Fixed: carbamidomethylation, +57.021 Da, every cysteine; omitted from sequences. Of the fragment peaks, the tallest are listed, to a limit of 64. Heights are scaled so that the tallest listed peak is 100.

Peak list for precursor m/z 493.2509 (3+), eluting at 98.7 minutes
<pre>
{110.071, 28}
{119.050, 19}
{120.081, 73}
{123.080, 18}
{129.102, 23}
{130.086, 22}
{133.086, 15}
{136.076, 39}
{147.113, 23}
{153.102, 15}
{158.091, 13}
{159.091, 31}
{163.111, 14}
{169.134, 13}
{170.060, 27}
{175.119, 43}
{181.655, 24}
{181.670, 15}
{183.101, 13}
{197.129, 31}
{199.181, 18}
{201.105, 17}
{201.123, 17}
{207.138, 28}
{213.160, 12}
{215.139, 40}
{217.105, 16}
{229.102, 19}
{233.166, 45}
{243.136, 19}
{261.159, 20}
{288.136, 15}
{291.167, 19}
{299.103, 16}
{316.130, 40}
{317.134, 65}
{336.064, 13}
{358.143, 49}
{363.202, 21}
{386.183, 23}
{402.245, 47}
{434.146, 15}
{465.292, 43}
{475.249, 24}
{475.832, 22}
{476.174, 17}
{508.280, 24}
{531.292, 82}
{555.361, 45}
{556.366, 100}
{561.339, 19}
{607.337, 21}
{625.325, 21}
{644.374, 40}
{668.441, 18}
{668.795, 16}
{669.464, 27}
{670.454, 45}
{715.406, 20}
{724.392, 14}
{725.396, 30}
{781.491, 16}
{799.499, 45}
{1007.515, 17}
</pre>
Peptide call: ELPMEYALELNR
Posterior probability: 99%
PTMs: none
Theoretical neutral mass: 1476.7283 Da
Mass error: +1.8 ppm
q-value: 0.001
Species: Mycobacterium tuberculosis
Residues whose order the peaks leave open: E1-L2, P3-M4, E5-Y6, L10-N11
Assigned peaks: 175.119 -> y1, 402.245 -> y3, 531.292 -> y4, 644.374 -> y5, 715.406 -> y6, 1007.515 -> y8, 243.136 -> b2, 158.091 -> y1-17, 215.139 -> a2, 358.143 -> int. PME, 136.076 -> immonium Y

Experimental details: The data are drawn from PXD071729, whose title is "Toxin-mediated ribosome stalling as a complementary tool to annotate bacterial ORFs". The sample material stems from Mycobacterium tuberculosis H37Rv. Enzyme: trypsin. These spectra were measured on Orbitrap Eclipse.